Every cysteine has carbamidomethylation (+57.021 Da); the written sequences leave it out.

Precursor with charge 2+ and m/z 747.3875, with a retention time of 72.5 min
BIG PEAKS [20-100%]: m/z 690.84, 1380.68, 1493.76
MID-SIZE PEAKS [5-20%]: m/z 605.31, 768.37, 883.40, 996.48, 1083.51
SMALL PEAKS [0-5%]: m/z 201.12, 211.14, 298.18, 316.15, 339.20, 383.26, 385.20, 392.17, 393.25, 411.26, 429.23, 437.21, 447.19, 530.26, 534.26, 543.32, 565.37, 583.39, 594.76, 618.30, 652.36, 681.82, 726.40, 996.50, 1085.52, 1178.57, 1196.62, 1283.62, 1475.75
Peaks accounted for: 534.26 [y4], 605.31 [y5 +A], 768.37 [y6 +Y], 883.40 [y7 +D], 996.48 [y8 +I], 1083.51 [y9 +S], 1283.62 [y11 +SI], 1380.68 [y12 +P], 690.84 [y12²⁺], 211.14 [b2 +IP], 298.18 [b3 +S], 411.26 [b4 +I], 726.40 [b7 +SID], 1178.57 [y10-H2O], 393.25 [b4-H2O], 383.26 [a4], 1493.76 [prec], 201.12 [int(SI)], 316.15 [int(SID)], 429.23 [int(ISID)]
Assignment: IPSISIDYAVMER
Estimated confidence: almost certain, 99%
Mass error: +0.6 ppm
Bonds covered: 9 of 12
Stretches of unproven order: V10-R13

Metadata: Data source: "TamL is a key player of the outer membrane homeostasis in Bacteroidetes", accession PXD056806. The analysed material came from Flavobacterium johnsoniae. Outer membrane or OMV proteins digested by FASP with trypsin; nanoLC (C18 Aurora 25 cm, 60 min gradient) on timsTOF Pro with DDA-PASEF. Experimental condition: medium: CYE medium. Protease used: trypsin. The instrument in this experiment was timsTOF Pro.